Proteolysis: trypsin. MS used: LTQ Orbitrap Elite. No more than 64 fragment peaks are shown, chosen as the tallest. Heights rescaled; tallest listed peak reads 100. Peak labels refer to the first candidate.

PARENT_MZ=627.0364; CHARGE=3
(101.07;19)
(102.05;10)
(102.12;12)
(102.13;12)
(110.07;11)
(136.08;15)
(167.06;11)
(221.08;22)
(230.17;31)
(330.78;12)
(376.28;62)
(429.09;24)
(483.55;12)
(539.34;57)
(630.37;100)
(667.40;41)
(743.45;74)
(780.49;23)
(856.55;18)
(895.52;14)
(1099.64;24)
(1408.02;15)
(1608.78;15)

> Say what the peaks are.
y1 at 376.28, y2 at 539.34, y3 at 667.40, y4 at 780.49, y5 at 895.52, b4 at 630.37, b5 at 743.45, b6 at 856.55, b8 at 1099.64, imm(Q) at 101.07, imm(E) at 102.05, imm(Y) at 136.08, whole tag at 230.17

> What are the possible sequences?
[TMT6plex]-AVTEILQDIQYK[TMT6plex] - 99%

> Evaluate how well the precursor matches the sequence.
Compared with the calculated m/z (627.0362), the error amounts to +0.3 ppm.